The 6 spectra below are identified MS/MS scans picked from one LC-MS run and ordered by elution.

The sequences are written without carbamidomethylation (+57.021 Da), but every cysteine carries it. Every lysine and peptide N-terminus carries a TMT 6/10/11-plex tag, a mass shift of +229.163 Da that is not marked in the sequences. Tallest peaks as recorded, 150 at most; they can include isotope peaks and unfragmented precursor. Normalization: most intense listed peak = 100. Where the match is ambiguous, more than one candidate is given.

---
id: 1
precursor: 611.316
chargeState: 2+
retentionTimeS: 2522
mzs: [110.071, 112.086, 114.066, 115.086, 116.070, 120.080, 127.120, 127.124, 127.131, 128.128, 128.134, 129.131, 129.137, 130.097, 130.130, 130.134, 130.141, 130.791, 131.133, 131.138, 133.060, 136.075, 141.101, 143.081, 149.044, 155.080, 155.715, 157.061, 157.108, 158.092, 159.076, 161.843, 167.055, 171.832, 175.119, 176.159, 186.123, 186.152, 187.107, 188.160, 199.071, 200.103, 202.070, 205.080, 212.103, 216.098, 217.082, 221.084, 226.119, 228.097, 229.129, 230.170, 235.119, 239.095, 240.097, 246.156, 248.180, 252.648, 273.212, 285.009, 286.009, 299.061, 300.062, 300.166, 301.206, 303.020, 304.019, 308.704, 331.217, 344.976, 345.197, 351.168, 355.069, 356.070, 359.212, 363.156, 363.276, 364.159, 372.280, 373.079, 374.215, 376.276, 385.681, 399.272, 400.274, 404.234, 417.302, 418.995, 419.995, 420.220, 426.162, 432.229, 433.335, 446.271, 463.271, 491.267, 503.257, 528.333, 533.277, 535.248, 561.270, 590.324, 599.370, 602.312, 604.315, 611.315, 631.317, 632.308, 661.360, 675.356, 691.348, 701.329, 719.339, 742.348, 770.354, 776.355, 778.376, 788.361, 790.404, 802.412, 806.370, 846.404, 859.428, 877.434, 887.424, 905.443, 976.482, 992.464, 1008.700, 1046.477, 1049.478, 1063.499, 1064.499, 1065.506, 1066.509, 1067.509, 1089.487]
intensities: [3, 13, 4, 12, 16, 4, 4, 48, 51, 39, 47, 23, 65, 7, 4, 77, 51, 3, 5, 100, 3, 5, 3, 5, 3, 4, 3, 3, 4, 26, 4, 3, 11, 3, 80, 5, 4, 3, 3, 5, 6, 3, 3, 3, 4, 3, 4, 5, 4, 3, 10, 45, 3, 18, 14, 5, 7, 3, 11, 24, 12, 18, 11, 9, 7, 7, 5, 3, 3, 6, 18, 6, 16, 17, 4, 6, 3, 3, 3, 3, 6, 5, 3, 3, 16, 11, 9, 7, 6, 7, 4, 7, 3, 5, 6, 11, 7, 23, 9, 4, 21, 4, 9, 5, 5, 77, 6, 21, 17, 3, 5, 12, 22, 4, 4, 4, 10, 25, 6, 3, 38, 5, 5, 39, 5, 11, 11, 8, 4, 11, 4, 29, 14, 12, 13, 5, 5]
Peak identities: 175.119 [y1], 246.156 [y2], 590.324 [y6], 661.360 [y7], 790.404 [y8], 877.434 [y9], 345.197 [b1], 432.229 [b2], 561.270 [b3], 632.308 [b4], 719.339 [b5], 806.370 [b6], 905.443 [b7], 976.482 [b8], 157.108 [y1-H2O], 158.092 [y1-NH3], 229.129 [y2-NH3], 300.166 [y3-NH3], 859.428 [y9-H2O], 701.329 [b5-H2O], 788.361 [b6-H2O], 887.424 [b7-H2O], 404.234 [a2], 533.277 [a3], 604.315 [a4], 691.348 [a5], 778.376 [a6], 602.312 [p-H2O 2+], 611.315 [p 2+], 115.086 [int AA-CO], 143.081 [int AA], 159.076 [int AS], 187.107 [int SV], 199.071 [int SE-H2O], 217.082 [int SE], 112.086 [R-NH3 immonium], 230.170 [intact tag], 127.120 [reporter], 127.124 [reporter], 127.131 [reporter], 128.128 [reporter], 128.134 [reporter], 129.131 [reporter], 129.137 [reporter], 130.130 [reporter], 130.134 [reporter], 130.141 [reporter], 131.133 [reporter], 131.138 [reporter]
Ranked matches:
#1 DSEASSVAAR (prob. 0.99)
Source protein: Protein capicua homolog (CIC, Q96RK0)
Organism: Homo sapiens

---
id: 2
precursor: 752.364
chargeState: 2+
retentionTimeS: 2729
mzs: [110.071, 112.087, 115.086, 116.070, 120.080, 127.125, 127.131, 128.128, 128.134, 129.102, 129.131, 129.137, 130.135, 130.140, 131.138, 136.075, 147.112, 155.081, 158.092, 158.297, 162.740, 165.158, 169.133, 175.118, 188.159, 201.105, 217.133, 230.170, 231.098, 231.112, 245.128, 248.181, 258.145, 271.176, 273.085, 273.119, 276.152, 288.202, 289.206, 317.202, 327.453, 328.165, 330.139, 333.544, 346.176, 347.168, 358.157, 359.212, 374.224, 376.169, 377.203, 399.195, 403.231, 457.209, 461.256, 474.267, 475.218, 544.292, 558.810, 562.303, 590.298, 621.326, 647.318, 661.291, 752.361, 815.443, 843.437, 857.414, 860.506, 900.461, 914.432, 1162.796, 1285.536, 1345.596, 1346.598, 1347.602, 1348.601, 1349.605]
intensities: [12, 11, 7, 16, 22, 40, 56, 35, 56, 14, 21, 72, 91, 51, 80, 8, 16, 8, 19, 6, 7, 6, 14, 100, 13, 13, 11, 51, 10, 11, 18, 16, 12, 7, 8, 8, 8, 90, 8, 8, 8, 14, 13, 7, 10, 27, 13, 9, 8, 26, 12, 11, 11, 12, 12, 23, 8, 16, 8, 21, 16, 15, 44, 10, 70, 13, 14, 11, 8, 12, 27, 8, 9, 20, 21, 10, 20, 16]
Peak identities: 175.118 [y1], 347.168 [y3], 661.291 [y7], 857.414 [y9], 914.432 [y10], 317.202 [b1], 374.224 [b2], 461.256 [b3], 590.298 [b4], 647.318 [b5], 843.437 [b7], 900.461 [b8], 158.092 [y1-NH3], 273.119 [y2-NH3], 330.139 [y3-NH3], 562.303 [a4], 815.443 [a7], 752.361 [p 2+], 112.087 [R-NH3 immonium], 230.170 [intact tag], 127.125 [reporter], 127.131 [reporter], 128.128 [reporter], 128.134 [reporter], 129.131 [reporter], 129.137 [reporter], 130.135 [reporter], 130.140 [reporter], 131.138 [reporter]
Ranked matches:
#1 SGSEGPVGAGEGDR (prob. 0.99)
Source protein: Zinc finger and BTB domain-containing protein 4 (ZBTB4, Q9P1Z0)
Organism: Homo sapiens

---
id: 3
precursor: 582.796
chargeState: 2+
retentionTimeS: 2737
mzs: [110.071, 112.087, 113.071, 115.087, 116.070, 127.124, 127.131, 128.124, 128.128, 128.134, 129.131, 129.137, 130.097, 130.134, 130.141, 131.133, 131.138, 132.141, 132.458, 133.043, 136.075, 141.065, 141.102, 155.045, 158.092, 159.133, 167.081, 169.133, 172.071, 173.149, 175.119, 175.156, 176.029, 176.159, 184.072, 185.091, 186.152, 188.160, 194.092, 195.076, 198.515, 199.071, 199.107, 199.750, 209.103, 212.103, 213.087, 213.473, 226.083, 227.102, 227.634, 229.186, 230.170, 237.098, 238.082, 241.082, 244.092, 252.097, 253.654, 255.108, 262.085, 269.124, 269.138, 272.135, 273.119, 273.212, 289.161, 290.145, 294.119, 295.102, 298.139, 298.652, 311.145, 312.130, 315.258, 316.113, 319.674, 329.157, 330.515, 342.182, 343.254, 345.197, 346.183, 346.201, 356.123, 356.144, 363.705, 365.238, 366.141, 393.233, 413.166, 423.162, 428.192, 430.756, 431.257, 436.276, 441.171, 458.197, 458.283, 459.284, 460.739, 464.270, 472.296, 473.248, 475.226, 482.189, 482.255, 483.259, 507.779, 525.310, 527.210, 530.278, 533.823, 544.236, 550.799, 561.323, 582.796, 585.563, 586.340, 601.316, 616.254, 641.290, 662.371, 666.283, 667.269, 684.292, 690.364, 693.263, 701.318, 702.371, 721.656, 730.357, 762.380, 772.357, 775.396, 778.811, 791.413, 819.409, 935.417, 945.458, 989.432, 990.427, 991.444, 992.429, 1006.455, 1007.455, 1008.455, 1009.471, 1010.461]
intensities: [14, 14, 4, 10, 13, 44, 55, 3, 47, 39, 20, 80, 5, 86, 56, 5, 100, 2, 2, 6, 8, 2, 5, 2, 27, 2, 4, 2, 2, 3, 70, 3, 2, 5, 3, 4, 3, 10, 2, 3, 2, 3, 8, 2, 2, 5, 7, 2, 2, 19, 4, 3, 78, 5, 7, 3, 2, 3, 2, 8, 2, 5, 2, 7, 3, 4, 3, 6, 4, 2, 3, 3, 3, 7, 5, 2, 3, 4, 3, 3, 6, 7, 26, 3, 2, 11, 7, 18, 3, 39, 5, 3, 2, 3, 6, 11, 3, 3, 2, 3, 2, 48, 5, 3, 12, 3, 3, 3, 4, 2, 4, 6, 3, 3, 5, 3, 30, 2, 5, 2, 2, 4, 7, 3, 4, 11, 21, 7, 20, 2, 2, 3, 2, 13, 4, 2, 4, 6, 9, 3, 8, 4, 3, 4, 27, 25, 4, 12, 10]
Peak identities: 175.119 [y1], 289.161 [y2], 346.183 [y3], 475.226 [y4], 701.318 [y6], 772.357 [y7], 393.233 [b1], 464.270 [b2], 561.323 [b3], 690.364 [b4], 819.409 [b5], 158.092 [y1-NH3], 272.135 [y2-NH3], 329.157 [y3-NH3], 458.197 [y4-NH3], 684.292 [y6-NH3], 365.238 [a1], 436.276 [a2], 662.371 [a4], 791.413 [a5], 582.796 [p 2+], 172.071 [int GN], 199.107 [int PE-CO], 227.102 [int PE], 298.139 [int APE], 316.113 [int EEG], 356.144 [int PEE], 413.166 [int PEEG], 527.210 [int PEEGN], 112.087 [R-NH3 immonium], 136.075 [Y immonium], 230.170 [intact tag], 127.124 [reporter], 127.131 [reporter], 128.124 [reporter], 128.128 [reporter], 128.134 [reporter], 129.131 [reporter], 129.137 [reporter], 130.134 [reporter], 130.141 [reporter], 131.133 [reporter], 131.138 [reporter], 132.141 [reporter M+1]
Ranked matches:
#1 YAPEEGNR (prob. 0.99)
Source protein: E3 ubiquitin-protein ligase UHRF2 (UHRF2, Q96PU4)
Organism: Homo sapiens

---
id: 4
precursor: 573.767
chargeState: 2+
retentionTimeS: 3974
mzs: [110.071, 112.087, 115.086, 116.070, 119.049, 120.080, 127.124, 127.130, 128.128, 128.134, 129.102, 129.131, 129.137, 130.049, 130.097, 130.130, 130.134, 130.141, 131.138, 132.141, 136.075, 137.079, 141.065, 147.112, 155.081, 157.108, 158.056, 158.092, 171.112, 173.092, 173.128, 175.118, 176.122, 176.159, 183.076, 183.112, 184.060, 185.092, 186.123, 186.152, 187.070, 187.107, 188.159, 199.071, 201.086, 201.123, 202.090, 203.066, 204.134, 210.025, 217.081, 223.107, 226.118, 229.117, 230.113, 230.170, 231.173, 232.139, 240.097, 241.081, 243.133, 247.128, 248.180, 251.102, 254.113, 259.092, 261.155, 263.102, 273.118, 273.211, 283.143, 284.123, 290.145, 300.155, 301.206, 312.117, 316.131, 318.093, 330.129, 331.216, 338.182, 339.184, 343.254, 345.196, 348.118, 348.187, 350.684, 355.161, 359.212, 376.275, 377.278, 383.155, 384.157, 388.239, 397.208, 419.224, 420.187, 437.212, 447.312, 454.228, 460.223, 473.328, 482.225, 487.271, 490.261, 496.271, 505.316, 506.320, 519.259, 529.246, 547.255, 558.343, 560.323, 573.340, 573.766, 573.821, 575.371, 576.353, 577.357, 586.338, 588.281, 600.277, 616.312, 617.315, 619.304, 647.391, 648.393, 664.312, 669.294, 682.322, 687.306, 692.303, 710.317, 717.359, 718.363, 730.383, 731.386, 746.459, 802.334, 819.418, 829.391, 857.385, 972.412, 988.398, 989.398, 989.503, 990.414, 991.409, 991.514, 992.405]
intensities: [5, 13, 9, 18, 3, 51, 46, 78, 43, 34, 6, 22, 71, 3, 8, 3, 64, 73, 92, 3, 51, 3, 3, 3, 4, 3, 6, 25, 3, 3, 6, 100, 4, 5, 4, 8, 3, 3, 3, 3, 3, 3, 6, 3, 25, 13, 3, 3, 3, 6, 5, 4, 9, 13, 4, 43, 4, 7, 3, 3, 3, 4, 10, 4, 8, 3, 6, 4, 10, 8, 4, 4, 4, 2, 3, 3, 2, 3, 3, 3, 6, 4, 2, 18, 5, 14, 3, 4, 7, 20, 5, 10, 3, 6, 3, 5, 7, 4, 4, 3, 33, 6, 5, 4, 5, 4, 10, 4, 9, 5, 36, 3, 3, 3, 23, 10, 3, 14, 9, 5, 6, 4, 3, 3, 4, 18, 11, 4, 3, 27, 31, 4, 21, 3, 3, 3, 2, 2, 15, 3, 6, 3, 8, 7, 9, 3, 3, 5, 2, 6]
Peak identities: 175.118 [y1], 290.145 [y2], 437.212 [y3], 600.277 [y4], 687.306 [y5], 802.334 [y6], 345.196 [b1], 460.223 [b2], 547.255 [b3], 710.317 [b4], 857.385 [b5], 972.412 [b6], 157.108 [y1-H2O], 158.092 [y1-NH3], 273.118 [y2-NH3], 420.187 [y3-NH3], 669.294 [y5-H2O], 529.246 [b3-H2O], 692.303 [b4-H2O], 519.259 [a3], 682.322 [a4], 829.391 [a5], 573.766 [p 2+], 203.066 [int DS], 223.107 [int SY-CO], 251.102 [int SY], 263.102 [int FD], 112.087 [R-NH3 immonium], 120.080 [F immonium], 136.075 [Y immonium], 230.170 [intact tag], 127.124 [reporter], 127.130 [reporter], 128.128 [reporter], 128.134 [reporter], 129.131 [reporter], 129.137 [reporter], 130.130 [reporter], 130.134 [reporter], 130.141 [reporter], 131.138 [reporter], 132.141 [reporter M+1], 137.079 [Y immonium M+1], 176.122 [y1 M+1], 231.173 [intact tag M+1]
Ranked matches:
#1 DDSYFDR (prob. 0.99)
Source protein: Nuclear receptor coactivator 5 (NCOA5, Q9HCD5)
Organism: Homo sapiens

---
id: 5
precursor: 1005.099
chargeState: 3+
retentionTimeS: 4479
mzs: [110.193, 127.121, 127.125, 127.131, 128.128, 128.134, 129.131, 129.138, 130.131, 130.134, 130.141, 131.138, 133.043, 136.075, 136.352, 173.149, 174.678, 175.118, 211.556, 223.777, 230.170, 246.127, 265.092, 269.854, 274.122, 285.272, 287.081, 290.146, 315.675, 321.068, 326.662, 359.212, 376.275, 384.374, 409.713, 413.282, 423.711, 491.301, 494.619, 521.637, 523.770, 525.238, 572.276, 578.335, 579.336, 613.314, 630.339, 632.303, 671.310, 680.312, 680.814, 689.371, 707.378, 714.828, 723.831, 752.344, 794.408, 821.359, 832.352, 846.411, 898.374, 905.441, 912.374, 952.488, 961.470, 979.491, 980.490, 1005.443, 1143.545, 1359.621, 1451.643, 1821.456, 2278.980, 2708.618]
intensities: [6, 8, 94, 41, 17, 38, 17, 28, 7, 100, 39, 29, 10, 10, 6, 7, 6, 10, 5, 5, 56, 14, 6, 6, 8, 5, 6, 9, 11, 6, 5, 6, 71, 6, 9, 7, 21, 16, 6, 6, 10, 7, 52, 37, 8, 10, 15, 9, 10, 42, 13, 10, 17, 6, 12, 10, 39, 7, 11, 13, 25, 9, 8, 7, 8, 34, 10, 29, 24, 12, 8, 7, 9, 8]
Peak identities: 376.275 [y1], 491.301 [y2], 578.335 [y3], 707.378 [y4], 794.408 [y5], 979.491 [y7], 359.212 [b1], 630.339 [b3], 315.675 [b3 2+], 846.411 [b5], 423.711 [b5 2+], 689.371 [y4-H2O], 905.441 [y6-NH3], 961.470 [y7-H2O], 1451.643 [y11-H2O], 613.314 [b3-NH3], 1143.545 [b8-H3PO4], 572.276 [b8-H3PO4 2+], 1359.621 [b10-H3PO4], 680.312 [b10-H3PO4 2+], 723.831 [b11-H3PO4 2+], 752.344 [b12-H3PO4 2+], 832.352 [b13-H3PO4 2+], 912.374 [b14-H3PO4 2+], 246.127 [int CL-CO], 274.122 [int CL], 321.068 [int CC], 133.043 [C(cam) immonium], 230.170 [intact tag], 127.121 [reporter], 127.125 [reporter], 127.131 [reporter], 128.128 [reporter], 128.134 [reporter], 129.131 [reporter], 129.138 [reporter], 130.131 [reporter], 130.134 [reporter], 130.141 [reporter], 131.138 [reporter], 579.336 [y3 M+1], 680.814 [b10-H3PO4 2+ M+1], 980.490 [y7 M+1]
Ranked matches:
#1 ERDSELS(ph)DTDSGCCLGQSESDK (prob. 0.85)
#2 ERDSELSDT(ph)DSGCCLGQSESDK (prob. 0.15)
The doubt is over which residue is modified.
Source protein: E3 ubiquitin-protein ligase UHRF1 (UHRF1, Q96T88)
Organism: Homo sapiens

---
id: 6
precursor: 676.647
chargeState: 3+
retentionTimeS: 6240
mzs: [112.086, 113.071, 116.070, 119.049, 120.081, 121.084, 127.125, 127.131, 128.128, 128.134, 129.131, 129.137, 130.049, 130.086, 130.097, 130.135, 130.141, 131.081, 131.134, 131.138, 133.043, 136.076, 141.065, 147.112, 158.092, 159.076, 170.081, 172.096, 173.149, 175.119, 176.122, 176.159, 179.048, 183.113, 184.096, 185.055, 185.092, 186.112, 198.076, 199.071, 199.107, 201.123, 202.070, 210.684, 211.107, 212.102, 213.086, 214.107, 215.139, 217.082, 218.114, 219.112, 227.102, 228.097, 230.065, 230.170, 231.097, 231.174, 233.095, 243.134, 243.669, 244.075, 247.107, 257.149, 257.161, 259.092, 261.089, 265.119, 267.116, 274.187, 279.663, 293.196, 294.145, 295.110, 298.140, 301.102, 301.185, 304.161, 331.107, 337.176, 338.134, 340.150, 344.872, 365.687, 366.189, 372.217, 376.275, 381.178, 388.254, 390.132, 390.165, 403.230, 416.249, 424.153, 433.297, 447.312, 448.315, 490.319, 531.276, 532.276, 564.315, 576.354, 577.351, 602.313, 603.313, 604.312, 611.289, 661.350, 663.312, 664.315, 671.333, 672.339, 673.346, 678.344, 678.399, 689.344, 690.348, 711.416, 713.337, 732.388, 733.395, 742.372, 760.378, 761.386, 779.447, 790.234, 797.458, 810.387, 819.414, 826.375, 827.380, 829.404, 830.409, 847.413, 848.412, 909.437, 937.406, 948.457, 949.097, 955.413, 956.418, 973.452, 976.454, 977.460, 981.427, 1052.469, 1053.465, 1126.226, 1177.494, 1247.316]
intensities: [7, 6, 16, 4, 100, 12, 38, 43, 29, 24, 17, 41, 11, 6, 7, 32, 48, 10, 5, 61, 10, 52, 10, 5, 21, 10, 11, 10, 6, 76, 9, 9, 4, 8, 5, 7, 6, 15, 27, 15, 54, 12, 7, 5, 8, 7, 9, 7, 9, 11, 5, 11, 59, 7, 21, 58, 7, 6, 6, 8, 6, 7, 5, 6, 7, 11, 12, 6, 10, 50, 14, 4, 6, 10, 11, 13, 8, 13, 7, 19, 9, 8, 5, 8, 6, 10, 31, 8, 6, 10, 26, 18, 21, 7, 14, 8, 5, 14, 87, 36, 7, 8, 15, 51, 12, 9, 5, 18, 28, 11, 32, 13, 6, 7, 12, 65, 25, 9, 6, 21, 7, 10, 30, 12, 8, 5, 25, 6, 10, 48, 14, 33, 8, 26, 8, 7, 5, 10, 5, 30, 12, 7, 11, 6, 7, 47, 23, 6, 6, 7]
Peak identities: 175.119 [y1], 274.187 [y2], 403.230 [y3], 663.312 [y5], 826.375 [y6], 955.413 [y7], 1052.469 [y8], 416.249 [b1], 531.276 [b2], 602.313 [b3], 689.344 [b4], 760.378 [b5], 847.413 [b6], 976.454 [b7], 158.092 [y1-NH3], 257.161 [y2-NH3], 937.406 [y7-H2O], 671.333 [b4-H2O], 742.372 [b5-H2O], 829.404 [b6-H2O], 388.254 [a1], 661.350 [a4], 732.388 [a5], 819.414 [a6], 948.457 [a7], 131.081 [int AS-CO], 141.065 [int AS-H2O], 159.076 [int AS], 199.071 [int SE-H2O], 199.107 [int EP-CO], 217.082 [int SE], 227.102 [int EP], 231.097 [int EE-CO], 233.095 [int ME-CO], 259.092 [int EE], 261.089 [int ME], 267.116 [int YM-CO], 295.110 [int YM], 390.132 [int MEE], 390.165 [int PEY], 424.153 [int EYM], 112.086 [R-NH3 immonium], 136.076 [Y immonium], 230.170 [intact tag], 127.125 [reporter], 127.131 [reporter], 128.128 [reporter], 128.134 [reporter], 129.131 [reporter], 129.137 [reporter], 130.135 [reporter], 130.141 [reporter], 131.134 [reporter], 131.138 [reporter], 176.122 [y1 M+1], 231.174 [intact tag M+1], 532.276 [b2 M+1], 603.313 [b3 M+1], 604.312 [b3 M+2], 664.315 [y5 M+1], 672.339 [b4-H2O M+1], 673.346 [b4-H2O M+2], 690.348 [b4 M+1], 733.395 [a5 M+1], 761.386 [b5 M+1], 827.380 [y6 M+1], 830.409 [b6-H2O M+1], 848.412 [b6 M+1], 956.418 [y7 M+1], 977.460 [b7 M+1], 1053.465 [y8 M+1]
Ranked matches:
#1 WDASASEPEYMEEVR (prob. 0.99)
Source protein: Mitofusin-2 (MFN2, O95140)
Organism: Homo sapiens

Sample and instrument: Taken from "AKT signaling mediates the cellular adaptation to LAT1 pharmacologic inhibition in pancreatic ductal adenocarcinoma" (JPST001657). Species sampled: Homo sapiens. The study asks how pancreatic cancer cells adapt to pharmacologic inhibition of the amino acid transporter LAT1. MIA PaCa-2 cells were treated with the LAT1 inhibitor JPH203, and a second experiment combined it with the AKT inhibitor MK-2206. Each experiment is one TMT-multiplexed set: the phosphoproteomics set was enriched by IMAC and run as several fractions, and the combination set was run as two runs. Sample conditions: strain: MIA PaCa-2; material: cells. Peptides were generated by digestion with trypsin. Instrument: Q Exactive.